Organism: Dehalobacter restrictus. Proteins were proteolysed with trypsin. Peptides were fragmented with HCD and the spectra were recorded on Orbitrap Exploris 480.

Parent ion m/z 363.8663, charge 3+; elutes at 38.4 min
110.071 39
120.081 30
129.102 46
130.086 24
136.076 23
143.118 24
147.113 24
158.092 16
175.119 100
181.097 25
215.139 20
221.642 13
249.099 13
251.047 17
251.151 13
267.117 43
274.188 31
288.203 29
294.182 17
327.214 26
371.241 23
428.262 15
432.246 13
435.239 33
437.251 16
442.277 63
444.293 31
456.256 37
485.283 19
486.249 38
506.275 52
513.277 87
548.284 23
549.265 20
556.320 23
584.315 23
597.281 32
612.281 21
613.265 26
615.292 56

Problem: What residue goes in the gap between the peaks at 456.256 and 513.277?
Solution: Peak-to-peak difference 57.021; matches glycine (G), residue mass 57.021.

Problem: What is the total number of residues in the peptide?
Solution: The peptide has 10 residues.

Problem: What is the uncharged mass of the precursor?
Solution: Computed: 1088.577 Da. Method: (m/z − 1.00728) × 3.

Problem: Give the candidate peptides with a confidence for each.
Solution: RIGEGAAM[Oxidation]IR
Match probability: 0.99
Alternatives: -

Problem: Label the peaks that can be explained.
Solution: y1 175.119, y2 288.203, y3 435.239, y4 506.275, b3 327.214, b4 456.256, b5 513.277, b6 584.315, y1-NH3 158.092, y3-CH4SO 371.241, y4-CH4SO 442.277, a4 428.262, a5 485.283, a6 556.320

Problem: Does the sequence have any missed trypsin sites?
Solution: Uncut after R1; total 1.

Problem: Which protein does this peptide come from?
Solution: Pyridoxal 5'-phosphate synthase subunit PdxS (pdxS, A0A857DLT2), residues 140 to 149.